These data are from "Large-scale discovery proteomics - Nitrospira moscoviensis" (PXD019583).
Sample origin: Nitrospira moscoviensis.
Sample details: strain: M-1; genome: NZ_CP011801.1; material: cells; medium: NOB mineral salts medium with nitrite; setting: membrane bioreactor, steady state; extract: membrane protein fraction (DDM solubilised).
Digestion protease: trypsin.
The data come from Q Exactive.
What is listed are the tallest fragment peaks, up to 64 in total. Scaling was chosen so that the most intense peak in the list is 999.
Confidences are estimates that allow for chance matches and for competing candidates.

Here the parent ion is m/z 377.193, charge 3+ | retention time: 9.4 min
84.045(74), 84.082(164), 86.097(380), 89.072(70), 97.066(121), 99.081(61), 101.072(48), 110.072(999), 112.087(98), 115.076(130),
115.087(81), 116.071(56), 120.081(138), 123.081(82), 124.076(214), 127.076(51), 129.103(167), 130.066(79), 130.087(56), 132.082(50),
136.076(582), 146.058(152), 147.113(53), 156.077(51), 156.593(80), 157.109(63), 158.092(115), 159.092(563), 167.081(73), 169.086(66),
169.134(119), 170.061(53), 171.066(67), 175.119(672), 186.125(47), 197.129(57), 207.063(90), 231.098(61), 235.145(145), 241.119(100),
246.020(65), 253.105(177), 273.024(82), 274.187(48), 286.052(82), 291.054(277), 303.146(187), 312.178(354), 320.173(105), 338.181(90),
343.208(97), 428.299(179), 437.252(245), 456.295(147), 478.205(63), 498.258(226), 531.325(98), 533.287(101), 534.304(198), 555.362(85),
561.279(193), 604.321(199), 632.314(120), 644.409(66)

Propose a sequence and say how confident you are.
YRPSGAWHR, 98%

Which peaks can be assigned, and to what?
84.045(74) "?", 84.082(164) "?", 86.097(380) "?", 89.072(70) "?", 97.066(121) "?", 99.081(61) "?", 101.072(48) "?", 110.072(999) "immonium H", 112.087(98) "immonium R-NH3", 115.076(130) "?",
115.087(81) "?", 116.071(56) "?", 120.081(138) "?", 123.081(82) "?", 124.076(214) "?", 127.076(51) "?", 129.103(167) "?", 130.066(79) "?", 130.087(56) "?", 132.082(50) "?",
136.076(582) "immonium Y", 146.058(152) "?", 147.113(53) "?", 156.077(51) "?", 156.593(80) "y2²⁺", 157.109(63) "y1-H2O", 158.092(115) "y1-NH3", 159.092(563) "immonium W", 167.081(73) "?", 169.086(66) "?",
169.134(119) "?", 170.061(53) "?", 171.066(67) "?", 175.119(672) "y1", 186.125(47) "?", 197.129(57) "?", 207.063(90) "?", 231.098(61) "?", 235.145(145) "?", 241.119(100) "y3-NH3²⁺",
246.020(65) "?", 253.105(177) "?", 273.024(82) "?", 274.187(48) "?", 286.052(82) "?", 291.054(277) "?", 303.146(187) "b2-NH3", 312.178(354) "y2", 320.173(105) "b2", 338.181(90) "?",
343.208(97) "?", 428.299(179) "?", 437.252(245) "?", 456.295(147) "?", 478.205(63) "?", 498.258(226) "y3", 531.325(98) "?", 533.287(101) "a5", 534.304(198) "?", 555.362(85) "?",
561.279(193) "b5", 604.321(199) "a6", 632.314(120) "b6", 644.409(66) "?"

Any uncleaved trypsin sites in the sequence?
There are none.

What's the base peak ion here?
The signal at m/z 110.072 corresponds to immonium H, namely the immonium ion of histidine.

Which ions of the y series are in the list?
y1, y2 and y3.